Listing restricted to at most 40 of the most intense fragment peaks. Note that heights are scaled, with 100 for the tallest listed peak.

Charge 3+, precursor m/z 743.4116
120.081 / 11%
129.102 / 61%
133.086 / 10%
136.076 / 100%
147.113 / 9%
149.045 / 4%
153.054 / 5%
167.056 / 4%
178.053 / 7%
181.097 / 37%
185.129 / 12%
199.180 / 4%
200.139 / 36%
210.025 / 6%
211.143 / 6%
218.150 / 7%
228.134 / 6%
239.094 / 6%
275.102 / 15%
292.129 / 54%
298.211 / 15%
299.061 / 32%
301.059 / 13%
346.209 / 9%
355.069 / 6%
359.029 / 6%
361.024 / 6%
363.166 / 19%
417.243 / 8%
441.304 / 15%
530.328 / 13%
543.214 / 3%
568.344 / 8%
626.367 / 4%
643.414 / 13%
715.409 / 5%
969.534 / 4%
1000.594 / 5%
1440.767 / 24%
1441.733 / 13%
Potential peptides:
* YQALIAKPDDIEDILLAGAAK 0.90
Elemental formula: C101H166N24O32 | Calculated monoisotopic mass: 2227.2100 Da | Precursor error: +1.3 ppm | Measured neutral mass: 2227.213 Da | Order not fixed by the main ion series: Y1-Q2, L4-K7, P8-I14, G18-A19
Interpreted peaks:
mz,ion
147.113,y_1
218.150,y_2
346.209,y_4
417.243,y_5
530.328,y_6
643.414,y_7
1440.767,y_14
292.129,b_2
363.166,b_3
129.102,y_1-H2O
200.139,y_2-H2O
275.102,b_2-NH3
185.129,internal AL
298.211,internal ALI
136.076,immonium Y

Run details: Digestion was done with trypsin. Mass spectrometer used: Orbitrap Fusion. Where isotope peaks gave a fragment's charge, it was converted to its singly charged m/z.